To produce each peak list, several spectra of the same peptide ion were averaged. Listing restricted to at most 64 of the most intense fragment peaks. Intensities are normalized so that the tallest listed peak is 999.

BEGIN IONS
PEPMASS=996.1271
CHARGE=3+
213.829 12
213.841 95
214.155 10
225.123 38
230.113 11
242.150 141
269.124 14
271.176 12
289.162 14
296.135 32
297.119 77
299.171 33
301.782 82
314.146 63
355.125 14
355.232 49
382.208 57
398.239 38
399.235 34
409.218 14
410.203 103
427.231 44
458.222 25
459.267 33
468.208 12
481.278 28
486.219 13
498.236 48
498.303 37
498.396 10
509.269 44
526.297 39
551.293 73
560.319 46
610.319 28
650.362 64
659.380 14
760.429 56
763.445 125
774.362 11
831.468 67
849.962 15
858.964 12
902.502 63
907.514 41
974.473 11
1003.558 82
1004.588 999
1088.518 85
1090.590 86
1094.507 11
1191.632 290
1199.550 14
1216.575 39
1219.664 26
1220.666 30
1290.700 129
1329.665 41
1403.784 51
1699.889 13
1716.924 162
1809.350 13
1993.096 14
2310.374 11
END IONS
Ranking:
1) H[Phospho]AGGEATAVTQNT[Phospho]GGALVTSTAATVTGINR - 45%
2) H[Phospho]AGGEATAVT[Phospho]QNTGGALVTSTAATVTGINR - 25%
3) H[Phospho]AGGEAT[Phospho]AVTQNTGGALVTSTAATVTGINR - 20%
Peak labels (top candidate): 289.162 = y2; 459.267 = y4; 560.319 = y5; 659.380 = y6; 760.429 = y7; 831.468 = y8; 902.502 = y9; 1003.558 = y10; 1090.590 = y11; 1191.632 = y12; 1290.700 = y13; 1403.784 = y14; 242.150 = internal GAL; 299.171 = internal GGAL

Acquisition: The biological material was derived from Escherichia coli. Precursors were fragmented using HCD.